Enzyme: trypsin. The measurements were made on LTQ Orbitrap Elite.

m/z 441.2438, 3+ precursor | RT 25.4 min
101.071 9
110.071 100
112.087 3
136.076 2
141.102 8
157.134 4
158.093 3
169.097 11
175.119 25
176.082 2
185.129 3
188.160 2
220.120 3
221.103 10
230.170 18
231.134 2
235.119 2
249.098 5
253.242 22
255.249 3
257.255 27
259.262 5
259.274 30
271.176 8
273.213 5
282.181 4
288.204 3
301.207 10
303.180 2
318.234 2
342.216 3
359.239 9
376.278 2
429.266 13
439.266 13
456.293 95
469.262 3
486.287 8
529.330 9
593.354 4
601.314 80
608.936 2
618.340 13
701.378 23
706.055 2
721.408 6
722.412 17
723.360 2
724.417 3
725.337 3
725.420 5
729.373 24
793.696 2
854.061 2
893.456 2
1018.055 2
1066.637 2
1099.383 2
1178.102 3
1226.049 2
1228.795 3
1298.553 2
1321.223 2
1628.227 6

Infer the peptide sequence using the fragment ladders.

Given a precursor m/z of 441.2438 and a charge of 3+, the neutral mass equals 1320.710 Da.

y-ion ladder, read starting at the C-terminus, from H2O plus a proton (19.018):
y1 175.119: +156.101 = R
y2 288.204: +113.085 = L/I
y3 359.239: +71.035 = A
y4 456.293: +97.054 = P
y5 593.354: +137.061 = H
y6 721.408: +128.054 = Q
y8 893.456: +172.048 = maybe D + G; order not shown
Remainder from the last y ion to MH+: 428.26 = maybe A + Q, after taking off the terminal +229.16; order not shown

The b series is read from the N-terminus and starts from a proton (1.007):
b1 301.207: +300.200 = A with the terminal +229.16
b2 429.266: +128.059 = Q
b3 486.287: +57.021 = G
b4 601.314: +115.027 = D
b5 729.373: +128.059 = Q

(tmt)-AQGDQHPAIR, calculated mass 1320.710 Da, is the peptide that was matched. Note that the steps do not separate L from I.

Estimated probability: 0.99
Fragment matches: 101.071 [immonium Q]; 110.071 [immonium H]; 112.087 [immonium R-NH3]; 141.102 [internal PA-CO]; 157.134 [internal AI-CO]; 158.093 [y(1)-NH3]; 169.097 [internal PA]; 175.119 [y(1)]; 185.129 [internal AI]; 230.170 [intact tag]; 235.119 [internal HP]; 271.176 [y(2)-NH3]; 273.213 [a(1)]; 282.181 [internal PAI]; 288.204 [y(2)]; 301.207 [b(1)]; 342.216 [y(3)-NH3]; 359.239 [y(3)]; 429.266 [b(2)]; 439.266 [y(4)-NH3]; 456.293 [y(4)]; 469.262 [b(3)-NH3]; 486.287 [b(3)]; 593.354 [y(5)]; 601.314 [b(4)]; 701.378 [a(5)]; 721.408 [y(6)]; 729.373 [b(5)]; 893.456 [y(8)]